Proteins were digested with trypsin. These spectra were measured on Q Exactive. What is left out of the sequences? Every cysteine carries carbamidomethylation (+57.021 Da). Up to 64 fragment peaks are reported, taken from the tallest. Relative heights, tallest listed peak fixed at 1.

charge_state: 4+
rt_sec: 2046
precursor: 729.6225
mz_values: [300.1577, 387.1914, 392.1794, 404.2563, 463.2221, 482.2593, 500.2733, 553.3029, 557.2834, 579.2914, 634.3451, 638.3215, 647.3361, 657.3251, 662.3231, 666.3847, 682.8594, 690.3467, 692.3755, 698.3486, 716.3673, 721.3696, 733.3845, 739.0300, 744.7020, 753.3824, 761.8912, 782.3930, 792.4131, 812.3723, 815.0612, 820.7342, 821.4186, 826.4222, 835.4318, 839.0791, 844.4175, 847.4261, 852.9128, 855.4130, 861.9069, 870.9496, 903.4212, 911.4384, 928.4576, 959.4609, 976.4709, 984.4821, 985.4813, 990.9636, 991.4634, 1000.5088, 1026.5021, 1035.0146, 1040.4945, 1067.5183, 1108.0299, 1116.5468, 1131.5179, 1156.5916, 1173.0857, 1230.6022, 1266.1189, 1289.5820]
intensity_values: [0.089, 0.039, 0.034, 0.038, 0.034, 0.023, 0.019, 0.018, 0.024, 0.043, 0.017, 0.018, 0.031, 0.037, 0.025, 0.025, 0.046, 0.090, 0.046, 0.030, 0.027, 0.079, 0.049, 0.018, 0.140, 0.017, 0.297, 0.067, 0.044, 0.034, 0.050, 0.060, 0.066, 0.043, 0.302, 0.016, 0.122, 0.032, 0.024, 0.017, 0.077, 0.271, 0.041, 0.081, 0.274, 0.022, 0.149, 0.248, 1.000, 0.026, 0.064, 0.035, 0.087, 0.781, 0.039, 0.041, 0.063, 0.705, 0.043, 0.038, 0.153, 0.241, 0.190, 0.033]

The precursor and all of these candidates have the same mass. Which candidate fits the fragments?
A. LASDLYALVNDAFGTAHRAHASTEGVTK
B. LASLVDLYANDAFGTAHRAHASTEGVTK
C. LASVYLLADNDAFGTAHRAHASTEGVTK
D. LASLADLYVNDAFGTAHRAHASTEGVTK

D, peptide LASLADLYVNDAFGTAHRAHASTEGVTK.

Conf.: confident
Explained peaks:
| m/z | ion |
|---|---|
| 300.16 | int LAD |
| 387.19 | int SLAD |
| 404.26 | y4 |
| 463.22 | int ADLY |
| 553.30 | b6-H2O |
| 557.28 | y16³⁺ |
| 634.35 | y6 |
| 647.34 | y12²⁺ |
| 657.33 | y19³⁺ |
| 666.38 | b7-H2O |
| 682.86 | y13²⁺ |
| 690.35 | y20³⁺ |
| 721.37 | y7 |
| 733.38 | y14²⁺ |
| 744.70 | y21³⁺ |
| 753.38 | y15-NH3²⁺ |
| 761.89 | y15²⁺ |
| 782.39 | y22³⁺ |
| 792.41 | y8 |
| 820.73 | y23³⁺ |
| 826.42 | y16-H2O²⁺ |
| 835.43 | y16²⁺ |
| 844.42 | y24³⁺ |
| 870.95 | y17²⁺ |
| 928.46 | y18²⁺ |
| 976.47 | y19-H2O²⁺ |
| 985.48 | y19²⁺ |
| 1000.51 | y10 |
| 1026.50 | y20-NH3²⁺ |
| 1035.01 | y20²⁺ |
| 1108.03 | y21-NH3²⁺ |
| 1116.55 | y21²⁺ |
| 1156.59 | y11 |
| 1173.09 | y22²⁺ |
| 1230.60 | y23²⁺ |
| 1266.12 | y24²⁺ |